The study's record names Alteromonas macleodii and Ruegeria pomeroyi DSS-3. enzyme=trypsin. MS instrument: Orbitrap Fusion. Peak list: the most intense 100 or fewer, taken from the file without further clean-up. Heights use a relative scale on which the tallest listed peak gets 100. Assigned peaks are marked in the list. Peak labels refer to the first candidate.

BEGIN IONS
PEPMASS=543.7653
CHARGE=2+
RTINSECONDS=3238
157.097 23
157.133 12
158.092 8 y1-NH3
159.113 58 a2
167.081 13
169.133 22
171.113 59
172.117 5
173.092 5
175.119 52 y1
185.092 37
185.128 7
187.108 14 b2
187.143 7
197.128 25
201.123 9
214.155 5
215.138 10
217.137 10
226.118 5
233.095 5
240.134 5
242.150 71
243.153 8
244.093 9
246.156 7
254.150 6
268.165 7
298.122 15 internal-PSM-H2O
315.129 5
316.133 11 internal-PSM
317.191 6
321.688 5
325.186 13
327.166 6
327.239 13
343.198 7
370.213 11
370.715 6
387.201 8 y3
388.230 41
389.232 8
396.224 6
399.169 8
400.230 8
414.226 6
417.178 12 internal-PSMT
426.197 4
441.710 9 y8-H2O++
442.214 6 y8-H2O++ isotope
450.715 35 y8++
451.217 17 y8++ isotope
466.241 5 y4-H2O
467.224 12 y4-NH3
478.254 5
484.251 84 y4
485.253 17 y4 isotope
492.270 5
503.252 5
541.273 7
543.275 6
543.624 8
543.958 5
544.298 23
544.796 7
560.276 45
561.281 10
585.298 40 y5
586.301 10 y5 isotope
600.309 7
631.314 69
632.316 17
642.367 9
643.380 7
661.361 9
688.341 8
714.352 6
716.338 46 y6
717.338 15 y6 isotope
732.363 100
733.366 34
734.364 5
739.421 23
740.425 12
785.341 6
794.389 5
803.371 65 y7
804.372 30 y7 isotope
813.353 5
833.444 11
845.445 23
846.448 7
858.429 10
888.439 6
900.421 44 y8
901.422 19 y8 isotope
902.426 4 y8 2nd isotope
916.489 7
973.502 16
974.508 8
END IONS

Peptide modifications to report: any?
No, none.

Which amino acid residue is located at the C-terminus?
R, that is, arginine.

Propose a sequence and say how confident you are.
SVPSMTPPDR (confidence 99%)
Likely co-fragmented peptide: LGALTAGDAAAR [z=2] - 171.113 b2, 242.150 b3, 246.156 y2, 317.191 y3, 388.230 y4, 560.276 y6, 631.314 y7, 732.363 y8, 845.445 y9, 916.489 y10, 973.502 y11